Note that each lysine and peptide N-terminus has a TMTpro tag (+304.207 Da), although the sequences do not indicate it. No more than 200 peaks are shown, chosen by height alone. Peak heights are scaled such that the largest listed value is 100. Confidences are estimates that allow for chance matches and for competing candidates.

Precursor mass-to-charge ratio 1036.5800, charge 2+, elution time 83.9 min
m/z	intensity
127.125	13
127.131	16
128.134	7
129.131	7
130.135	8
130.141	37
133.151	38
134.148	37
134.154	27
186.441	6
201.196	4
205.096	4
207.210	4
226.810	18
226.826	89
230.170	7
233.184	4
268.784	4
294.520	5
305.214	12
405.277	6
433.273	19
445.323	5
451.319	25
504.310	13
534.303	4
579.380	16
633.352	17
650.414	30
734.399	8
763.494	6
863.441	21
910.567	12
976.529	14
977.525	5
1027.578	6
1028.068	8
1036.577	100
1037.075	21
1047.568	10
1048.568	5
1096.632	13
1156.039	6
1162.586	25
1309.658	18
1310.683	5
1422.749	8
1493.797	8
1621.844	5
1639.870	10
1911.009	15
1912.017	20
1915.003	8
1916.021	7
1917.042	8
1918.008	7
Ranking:
* QAETEIADFIAQK (99%)
Theoretical neutral mass: 2071.1447 Da
Matched intensity: 72%
Residues whose order the peaks leave open: none
Interpreted peaks: tag reporter 127.125, tag reporter 127.131, tag reporter 128.134, tag reporter 129.131, tag reporter 130.135, tag reporter 130.141, tag reporter 133.151, tag reporter 134.148, tag reporter 134.154, tag ion 305.214, a1 405.277, b1 433.273, y1 451.319, b2 504.310, y2 579.380, b3 633.352, y3 650.414, b4 734.399, y4 763.494, b5 863.441, y5 910.567, b6 976.529, b6 isotope 977.525, precursor-H2O^2 1027.578, precursor^2 1036.577, precursor^2 isotope 1037.075, b7 1047.568, b7 isotope 1048.568, y7 1096.632, b8 1162.586, b9 1309.658, b10 1422.749, b12 1621.844, y12 1639.870

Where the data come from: Proteins were subjected to digestion with trypsin. Data were collected on Orbitrap Fusion Lumos.